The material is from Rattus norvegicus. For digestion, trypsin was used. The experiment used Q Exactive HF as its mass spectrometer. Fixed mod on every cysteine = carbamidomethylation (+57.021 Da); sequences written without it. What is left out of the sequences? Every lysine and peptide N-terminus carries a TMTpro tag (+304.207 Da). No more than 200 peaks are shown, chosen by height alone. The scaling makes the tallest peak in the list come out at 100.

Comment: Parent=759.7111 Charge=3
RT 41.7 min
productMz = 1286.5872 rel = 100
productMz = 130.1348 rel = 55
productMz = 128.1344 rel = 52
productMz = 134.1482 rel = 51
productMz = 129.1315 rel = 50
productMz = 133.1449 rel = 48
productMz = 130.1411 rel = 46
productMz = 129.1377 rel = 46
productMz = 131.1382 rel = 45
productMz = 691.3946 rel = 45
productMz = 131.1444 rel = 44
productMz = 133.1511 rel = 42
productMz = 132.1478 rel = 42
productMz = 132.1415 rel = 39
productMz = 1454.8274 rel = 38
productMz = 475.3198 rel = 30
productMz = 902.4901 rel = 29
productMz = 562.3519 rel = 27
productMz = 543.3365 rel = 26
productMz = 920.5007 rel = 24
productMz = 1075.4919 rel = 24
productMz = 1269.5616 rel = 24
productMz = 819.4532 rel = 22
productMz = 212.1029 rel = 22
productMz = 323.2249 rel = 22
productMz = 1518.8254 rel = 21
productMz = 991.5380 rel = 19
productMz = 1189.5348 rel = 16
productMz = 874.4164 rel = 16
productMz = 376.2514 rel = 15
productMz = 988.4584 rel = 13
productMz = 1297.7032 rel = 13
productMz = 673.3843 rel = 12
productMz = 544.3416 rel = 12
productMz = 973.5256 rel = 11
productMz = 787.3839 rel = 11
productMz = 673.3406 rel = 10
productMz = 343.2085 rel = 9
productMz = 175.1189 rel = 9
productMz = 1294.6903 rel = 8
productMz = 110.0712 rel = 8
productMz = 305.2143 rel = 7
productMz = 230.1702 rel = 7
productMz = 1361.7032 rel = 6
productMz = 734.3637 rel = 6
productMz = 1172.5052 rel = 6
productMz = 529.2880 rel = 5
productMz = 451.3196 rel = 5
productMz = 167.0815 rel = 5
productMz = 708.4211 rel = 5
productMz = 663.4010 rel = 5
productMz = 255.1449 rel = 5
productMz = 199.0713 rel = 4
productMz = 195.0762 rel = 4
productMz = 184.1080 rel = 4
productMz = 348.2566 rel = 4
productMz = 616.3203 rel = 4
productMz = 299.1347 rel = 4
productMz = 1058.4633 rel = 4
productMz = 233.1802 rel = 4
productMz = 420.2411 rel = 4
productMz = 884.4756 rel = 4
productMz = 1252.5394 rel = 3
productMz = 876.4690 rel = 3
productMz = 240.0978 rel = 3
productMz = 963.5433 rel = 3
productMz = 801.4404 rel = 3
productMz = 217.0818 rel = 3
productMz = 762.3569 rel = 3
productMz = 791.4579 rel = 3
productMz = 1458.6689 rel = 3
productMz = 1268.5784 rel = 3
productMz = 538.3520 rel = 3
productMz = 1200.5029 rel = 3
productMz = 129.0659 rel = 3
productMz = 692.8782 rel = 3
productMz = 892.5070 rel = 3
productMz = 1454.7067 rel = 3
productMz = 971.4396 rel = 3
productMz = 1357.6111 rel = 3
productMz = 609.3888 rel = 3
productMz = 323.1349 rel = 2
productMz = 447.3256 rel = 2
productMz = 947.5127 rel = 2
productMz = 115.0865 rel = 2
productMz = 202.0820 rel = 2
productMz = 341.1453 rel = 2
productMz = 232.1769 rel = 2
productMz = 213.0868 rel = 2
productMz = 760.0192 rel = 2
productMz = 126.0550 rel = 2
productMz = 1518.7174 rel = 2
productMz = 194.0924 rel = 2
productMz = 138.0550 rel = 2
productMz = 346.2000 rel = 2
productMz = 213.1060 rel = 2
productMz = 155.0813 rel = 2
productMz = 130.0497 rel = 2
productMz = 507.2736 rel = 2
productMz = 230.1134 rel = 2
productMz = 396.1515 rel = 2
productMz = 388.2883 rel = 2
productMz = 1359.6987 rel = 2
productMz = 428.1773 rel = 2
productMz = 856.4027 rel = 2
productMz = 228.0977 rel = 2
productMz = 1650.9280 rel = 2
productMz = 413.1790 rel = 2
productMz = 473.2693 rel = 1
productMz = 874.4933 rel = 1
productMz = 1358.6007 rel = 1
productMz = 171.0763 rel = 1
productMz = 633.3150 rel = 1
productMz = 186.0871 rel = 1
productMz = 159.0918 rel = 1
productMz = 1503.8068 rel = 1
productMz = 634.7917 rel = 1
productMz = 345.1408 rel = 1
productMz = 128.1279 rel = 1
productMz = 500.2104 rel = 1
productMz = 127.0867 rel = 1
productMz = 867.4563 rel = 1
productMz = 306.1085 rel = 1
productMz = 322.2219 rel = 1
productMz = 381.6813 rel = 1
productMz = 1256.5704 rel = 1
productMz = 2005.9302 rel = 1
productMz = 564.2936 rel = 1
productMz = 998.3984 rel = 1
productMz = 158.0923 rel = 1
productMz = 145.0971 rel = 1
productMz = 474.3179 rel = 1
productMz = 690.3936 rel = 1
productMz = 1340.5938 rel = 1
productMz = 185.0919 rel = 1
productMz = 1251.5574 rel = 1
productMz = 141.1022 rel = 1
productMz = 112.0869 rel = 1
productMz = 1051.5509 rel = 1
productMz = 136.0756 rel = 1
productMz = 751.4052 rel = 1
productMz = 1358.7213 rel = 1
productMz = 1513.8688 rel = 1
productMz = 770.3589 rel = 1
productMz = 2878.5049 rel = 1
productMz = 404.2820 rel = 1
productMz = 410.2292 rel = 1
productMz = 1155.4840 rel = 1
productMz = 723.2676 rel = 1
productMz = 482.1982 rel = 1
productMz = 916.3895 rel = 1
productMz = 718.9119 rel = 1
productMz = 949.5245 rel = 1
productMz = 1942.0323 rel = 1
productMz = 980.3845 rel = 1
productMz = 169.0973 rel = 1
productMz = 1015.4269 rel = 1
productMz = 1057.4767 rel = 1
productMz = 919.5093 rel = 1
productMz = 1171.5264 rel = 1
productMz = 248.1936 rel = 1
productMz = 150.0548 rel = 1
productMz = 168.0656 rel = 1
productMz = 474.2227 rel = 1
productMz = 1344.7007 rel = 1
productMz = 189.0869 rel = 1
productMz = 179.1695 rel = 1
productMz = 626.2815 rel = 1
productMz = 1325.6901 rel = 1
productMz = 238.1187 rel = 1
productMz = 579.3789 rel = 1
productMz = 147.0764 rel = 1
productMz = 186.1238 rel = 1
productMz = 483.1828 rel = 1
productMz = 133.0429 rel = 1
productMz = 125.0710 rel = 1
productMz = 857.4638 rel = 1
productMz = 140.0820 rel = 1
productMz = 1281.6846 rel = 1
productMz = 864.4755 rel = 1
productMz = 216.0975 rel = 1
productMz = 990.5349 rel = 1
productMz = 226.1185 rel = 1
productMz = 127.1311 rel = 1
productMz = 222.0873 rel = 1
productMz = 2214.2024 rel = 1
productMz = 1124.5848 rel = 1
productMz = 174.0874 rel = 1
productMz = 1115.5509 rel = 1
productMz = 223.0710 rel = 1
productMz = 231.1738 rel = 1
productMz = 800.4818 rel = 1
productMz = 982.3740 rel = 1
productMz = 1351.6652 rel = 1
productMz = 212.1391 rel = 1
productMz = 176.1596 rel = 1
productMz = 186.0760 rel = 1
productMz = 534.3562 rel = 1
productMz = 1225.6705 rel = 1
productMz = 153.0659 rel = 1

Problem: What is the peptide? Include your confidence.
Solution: {"AVSEQTAPNSNSNGSWAPR": 0.99}

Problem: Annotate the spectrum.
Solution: y12+ (1286.5872); reporter (130.1348); reporter (128.1344); reporter (134.1482); reporter (129.1315); reporter (133.1449); reporter (130.1411); reporter (129.1377); reporter (131.1382); b4+ (691.3946); reporter (131.1444); reporter (133.1511); reporter (132.1478); reporter (132.1415); b2+ (475.3198); b6-H2O+ (902.4901); b3+ (562.3519); b6+ (920.5007); y10+ (1075.4919); y12-NH3+ (1269.5616); b5+ (819.4532); internal-PN (212.1029); b7+ (991.5380); y11+ (1189.5348); y8+ (874.4164); b1+ (376.2514); y9+ (988.4584); b4-H2O+ (673.3843); b7-H2O+ (973.5256); y7+ (787.3839); y6+ (673.3406); y3+ (343.2085); y1+ (175.1189); cleaved tag (305.2143); y11-NH3+ (1172.5052); y4+ (529.2880); a4+ (663.4010); y2-NH3+ (255.1449); internal-SE-H2O (199.0713); internal-PN-CO (184.1080); a1+ (348.2566); y5+ (616.3203); internal-PNS (299.1347); y10-NH3+ (1058.4633); a7+ (963.5433); b5-H2O+ (801.4404); internal-SE (217.0818); a5+ (791.4579); y14+ (1458.6689); y12-H2O+ (1268.5784); a6+ (892.5070); y9-NH3+ (971.4396); a2+ (447.3256); internal-NS (202.0820); internal-PN isotope (213.1060); internal-QT (230.1134); y8-H2O+ (856.4027); internal-PNSN (413.1790); Imm-W (159.0918); y12-H2O++ (634.7917); internal-SEQ (345.1408); reporter (128.1279); internal-PNSNS (500.2104); y1-NH3+ (158.0923); y13-NH3+ (1340.5938); internal-AP-CO (141.1022); Imm-R-NH3 (112.0869); y7-NH3+ (770.3589); internal-AP (169.0973); y10-H2O+ (1057.4767); y11-H2O+ (1171.5264); internal-SE-CO (189.0869); reporter (127.1311); internal-NS-CO (174.0874); a3+ (534.3562)

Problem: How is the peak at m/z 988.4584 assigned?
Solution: At m/z 988.4584: y9+, corresponding to the last 9 residues (NSNGSWAPR), charge 1+.

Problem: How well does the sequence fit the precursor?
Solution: Compared with the calculated m/z (759.7108), the error amounts to +0.4 ppm.